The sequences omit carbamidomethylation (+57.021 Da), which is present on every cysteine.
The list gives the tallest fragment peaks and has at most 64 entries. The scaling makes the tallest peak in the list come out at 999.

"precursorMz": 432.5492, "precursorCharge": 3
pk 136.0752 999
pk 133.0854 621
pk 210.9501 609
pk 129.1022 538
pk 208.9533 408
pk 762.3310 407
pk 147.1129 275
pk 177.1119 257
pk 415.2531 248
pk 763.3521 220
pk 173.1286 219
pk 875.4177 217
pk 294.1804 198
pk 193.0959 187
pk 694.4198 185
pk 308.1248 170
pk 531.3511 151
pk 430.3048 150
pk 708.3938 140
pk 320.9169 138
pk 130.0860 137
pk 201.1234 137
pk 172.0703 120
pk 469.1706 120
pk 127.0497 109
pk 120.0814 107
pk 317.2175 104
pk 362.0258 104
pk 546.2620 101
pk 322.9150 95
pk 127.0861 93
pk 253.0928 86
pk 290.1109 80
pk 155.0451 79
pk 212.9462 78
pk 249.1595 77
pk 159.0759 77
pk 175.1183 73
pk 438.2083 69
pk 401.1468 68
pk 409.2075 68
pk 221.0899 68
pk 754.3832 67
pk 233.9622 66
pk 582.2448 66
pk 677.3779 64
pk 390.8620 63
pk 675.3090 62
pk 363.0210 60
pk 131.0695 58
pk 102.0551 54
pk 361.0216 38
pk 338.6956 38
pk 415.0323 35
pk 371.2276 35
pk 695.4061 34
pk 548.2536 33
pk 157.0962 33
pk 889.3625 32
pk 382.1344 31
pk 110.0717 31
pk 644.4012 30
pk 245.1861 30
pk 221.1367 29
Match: LSGYISEHDFK, confident, 99%
Monoisotopic mass: 1294.6194 Da
Mass error: +4.9 ppm
Bonds covered: 8 of 10
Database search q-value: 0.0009
From protein: Probable 3-hydroxyacyl-CoA dehydrogenase (fadN, O32178)
Observed mass: 1294.626 Da
Residues the ladder does not order: L1-S2, G3-Y4
Assigned peaks: E immonium at 102.0551, H immonium at 110.0717, F immonium at 120.0814, y_1-H2O at 129.1022, y_1-NH3 at 130.0860, Y immonium at 136.0752, y_1 at 147.1129, a_2 at 173.1286, b_2 at 201.1234, internal-SGY-H2O at 290.1109, y_2 at 294.1804, internal-SGY at 308.1248, internal-EHD at 382.1344, y_3 at 409.2075, y_7^2 at 438.2083, y_4 at 546.2620, y_9^2 at 548.2536, y_5 at 675.3090, y_6 at 762.3310, y_7 at 875.4177

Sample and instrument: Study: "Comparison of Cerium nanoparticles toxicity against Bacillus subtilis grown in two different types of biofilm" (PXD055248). The biological source of the sample is Bacillus subtilis. Recorded for this sample: strain: NCIB3610. Cleavage enzyme: trypsin. Instrument for these spectra: Q Exactive.